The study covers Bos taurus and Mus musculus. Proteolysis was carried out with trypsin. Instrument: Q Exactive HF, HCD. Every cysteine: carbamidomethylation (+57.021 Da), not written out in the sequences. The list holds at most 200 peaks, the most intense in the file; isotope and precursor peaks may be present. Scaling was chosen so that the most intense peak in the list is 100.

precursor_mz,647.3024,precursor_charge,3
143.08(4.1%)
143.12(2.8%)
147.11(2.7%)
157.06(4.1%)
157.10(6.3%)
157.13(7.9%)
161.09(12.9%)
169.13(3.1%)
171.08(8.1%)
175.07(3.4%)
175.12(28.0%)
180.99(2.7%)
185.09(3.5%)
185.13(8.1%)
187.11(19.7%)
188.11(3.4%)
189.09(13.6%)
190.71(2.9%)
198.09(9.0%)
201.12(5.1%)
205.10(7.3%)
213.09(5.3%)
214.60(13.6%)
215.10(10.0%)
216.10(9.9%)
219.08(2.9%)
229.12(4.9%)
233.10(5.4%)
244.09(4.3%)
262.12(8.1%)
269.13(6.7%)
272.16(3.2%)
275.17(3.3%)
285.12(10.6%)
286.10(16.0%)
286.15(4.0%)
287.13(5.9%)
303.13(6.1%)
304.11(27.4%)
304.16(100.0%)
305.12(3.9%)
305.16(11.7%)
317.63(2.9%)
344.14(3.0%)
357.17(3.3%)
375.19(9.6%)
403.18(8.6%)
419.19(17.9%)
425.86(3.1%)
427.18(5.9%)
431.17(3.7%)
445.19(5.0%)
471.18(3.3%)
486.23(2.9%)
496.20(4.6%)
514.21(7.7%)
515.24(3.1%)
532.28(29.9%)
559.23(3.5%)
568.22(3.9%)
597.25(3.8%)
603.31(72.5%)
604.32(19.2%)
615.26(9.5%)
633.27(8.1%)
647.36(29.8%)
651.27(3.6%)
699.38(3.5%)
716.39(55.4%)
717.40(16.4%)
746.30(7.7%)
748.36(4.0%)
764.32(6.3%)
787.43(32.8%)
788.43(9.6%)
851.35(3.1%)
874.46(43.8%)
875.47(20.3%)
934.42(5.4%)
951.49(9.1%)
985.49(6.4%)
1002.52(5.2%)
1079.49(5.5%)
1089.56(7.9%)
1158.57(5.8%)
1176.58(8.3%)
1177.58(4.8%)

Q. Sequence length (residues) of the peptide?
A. Number of residues: 18.

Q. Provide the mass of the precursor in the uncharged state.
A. 1938.885 Da, which is the difference m/z − 1.00728 multiplied by 3.

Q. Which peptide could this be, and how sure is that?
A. TSDVETMSSQSALALDER
Est. probability: 0.99

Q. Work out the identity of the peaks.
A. 157.06 (int(SS-H2O)), 157.13 (int(AL-CO)), 161.09 (a2), 171.08 (b2-H2O), 175.07 (int(SS)), 175.12 (y1), 185.13 (int(AL)), 187.11 (int(DV-CO)), 188.11 (int(DV-CO) isotope), 189.09 (b2), 198.09 (int(SQ-H2O)), 201.12 (int(VE-CO)), 205.10 (int(TM-CO)), 215.10 (int(DV)), 216.10 (int(SQ)), 219.08 (int(MS)), 229.12 (int(VE)), 233.10 (int(TM)), 272.16 (int(SAL)), 285.12 (int(SSQ-H2O)), 286.10 (b3-H2O), 286.15 (y2-H2O), 287.13 (y2-NH3), 303.13 (int(SSQ)), 304.11 (b3), 304.16 (y2), 305.16 (y2 isotope), 375.19 (a4), 403.18 (b4), 419.19 (y3), 445.19 (int(DVET)), 514.21 (b5-H2O), 515.24 (y4-NH3), 532.28 (y4), 603.31 (y5), 604.32 (y5 isotope), 615.26 (b6-H2O), 633.27 (b6), 699.38 (y6-NH3), 716.39 (y6), 717.40 (y6 isotope), 746.30 (b7-H2O), 764.32 (b7), 787.43 (y7), 788.43 (y7 isotope), 851.35 (b8), 874.46 (y8), 875.47 (y8 isotope), 985.49 (y9-NH3), 1002.52 (y9), 1089.56 (y10), 1158.57 (y11-H2O), 1176.58 (y11), 1177.58 (y11 isotope)